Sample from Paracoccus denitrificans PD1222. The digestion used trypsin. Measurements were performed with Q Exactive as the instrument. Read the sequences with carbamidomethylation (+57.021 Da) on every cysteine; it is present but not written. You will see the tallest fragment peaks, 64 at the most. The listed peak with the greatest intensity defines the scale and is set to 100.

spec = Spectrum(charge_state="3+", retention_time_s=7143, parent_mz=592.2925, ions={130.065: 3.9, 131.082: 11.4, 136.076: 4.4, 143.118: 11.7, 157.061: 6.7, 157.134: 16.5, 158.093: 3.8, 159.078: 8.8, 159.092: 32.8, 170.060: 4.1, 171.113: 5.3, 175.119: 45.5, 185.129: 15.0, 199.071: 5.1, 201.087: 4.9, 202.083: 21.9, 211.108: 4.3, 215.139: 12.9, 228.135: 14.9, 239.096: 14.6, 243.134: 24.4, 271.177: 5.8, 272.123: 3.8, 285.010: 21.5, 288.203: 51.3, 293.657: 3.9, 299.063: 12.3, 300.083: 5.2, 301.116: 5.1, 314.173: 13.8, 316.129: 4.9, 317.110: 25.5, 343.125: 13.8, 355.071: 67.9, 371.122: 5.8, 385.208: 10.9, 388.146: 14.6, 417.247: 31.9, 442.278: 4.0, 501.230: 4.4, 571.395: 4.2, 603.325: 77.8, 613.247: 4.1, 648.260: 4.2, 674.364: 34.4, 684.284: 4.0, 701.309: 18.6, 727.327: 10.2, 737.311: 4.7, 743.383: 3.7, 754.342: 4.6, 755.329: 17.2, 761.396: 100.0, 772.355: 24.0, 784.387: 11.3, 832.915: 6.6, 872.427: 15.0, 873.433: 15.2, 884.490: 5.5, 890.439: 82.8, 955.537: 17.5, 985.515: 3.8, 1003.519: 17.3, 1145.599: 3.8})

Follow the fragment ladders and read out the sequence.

Converting the precursor at m/z 592.2925 (3+) to neutral mass gives 1773.856 Da.

y ladder (C-terminus first), start = water + proton (19.018):
y1 175.119: +156.101 = R
y2 288.203: +113.084 = L/I
y3 417.247: +129.044 = E
y4 603.325: +186.078 = W
y5 674.364: +71.039 = A
y6 761.396: +87.032 = S
y7 890.439: +129.043 = E
y8 1003.519: +113.080 = L/I
y10 1145.599: +142.080 = a gap consistent with A + A
Taking the last y ion from MH+ leaves 629.26 = a gap (residues unknown)

Series: b; read from: N-terminus; start: a proton (1.007):
b2 202.083: +201.076 = a gap that fits N + S (order open)
b3 317.110: +115.027 = D
b4 388.146: +71.036 = A
b5 501.230: +113.084 = L/I
b7 701.309: +200.079 = a gap that fits A + E (order open)
b8 772.355: +71.046 = A

The complement of y 1145.599 lies 129.04 from b 501.230: E
The complement of y 1145.599 lies 71.04 from b 701.309: A

From these steps alone: {201.076}DALEAALESAWELR. Leu and Ile weigh the same, so both are written L.

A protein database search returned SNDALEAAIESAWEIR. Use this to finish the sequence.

201.076: SN, 201.075 by calculation
Total: 1773.853 Da calculated, 1773.856 Da from the precursor.

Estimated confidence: 99%
Fragment annotation:
- y1, 175.119
- y2, 288.203
- y3, 417.247
- y4, 603.325
- y5, 674.364
- y6, 761.396
- y7, 890.439
- y8, 1003.519
- y10, 1145.599
- b2, 202.083
- b3, 317.110
- b4, 388.146
- b5, 501.230
- b7, 701.309
- b8, 772.355
- y1-NH3, 158.093
- y2-NH3, 271.177
- y4-NH3(2+), 293.657
- y6-H2O, 743.383
- y7-H2O, 872.427
- y8-H2O, 985.515
- b3-NH3, 300.083
- b4-NH3, 371.122
- b6-NH3, 613.247
- b7-NH3, 684.284
- b8-H2O, 754.342
- b8-NH3, 755.329
- internal SA-CO, 131.082
- internal AL-CO, 157.134
- internal SA, 159.078
- internal AL, 185.129
- internal EA, 201.087
- internal LE-CO, 215.139
- internal LE, 243.134
- internal EAA, 272.123
- internal NDA, 301.116
- internal ALE, 314.173
- internal WE, 316.129
- internal ALEA, 385.208
- immonium W, 159.092
- y7-H2O M+1, 873.433